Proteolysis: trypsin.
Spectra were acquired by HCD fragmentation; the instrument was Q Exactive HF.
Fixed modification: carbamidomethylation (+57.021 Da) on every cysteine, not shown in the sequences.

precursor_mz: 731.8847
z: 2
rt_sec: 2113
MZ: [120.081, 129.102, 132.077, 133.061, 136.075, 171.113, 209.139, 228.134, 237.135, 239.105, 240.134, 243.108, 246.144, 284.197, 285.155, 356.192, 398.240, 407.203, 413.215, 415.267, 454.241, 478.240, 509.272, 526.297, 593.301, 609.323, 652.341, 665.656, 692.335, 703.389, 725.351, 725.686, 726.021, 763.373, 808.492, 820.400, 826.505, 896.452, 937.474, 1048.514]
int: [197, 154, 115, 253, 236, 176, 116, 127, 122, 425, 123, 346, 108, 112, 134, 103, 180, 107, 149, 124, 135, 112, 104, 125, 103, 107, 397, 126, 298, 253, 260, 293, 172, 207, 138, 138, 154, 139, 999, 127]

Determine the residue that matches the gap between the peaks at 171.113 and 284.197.
The interval measures 113.084 and matches leucine or isoleucine (L/I), residue mass 113.084.

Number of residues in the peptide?
Residue count: 15.

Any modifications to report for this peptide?
No reportable modification.

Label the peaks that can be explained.
246.14 y3 +AGV | 454.24 y5 +HA | 652.34 y7 +PT | 937.47 y10 +PST | 171.11 b2 +IG | 284.20 b3 +L | 398.24 b4 +N | 526.30 b5 +Q | 609.32 b12^2 | 228.13 y3-18 | 1048.51 y11-17 | 509.27 b5-17 | 285.16 internal GLN | 356.19 internal LNQ | 407.20 internal PTHA | 413.22 internal GLNQ | 478.24 internal PTHAA

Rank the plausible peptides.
{"IGLNQPSTPTHAAGV": "99%"}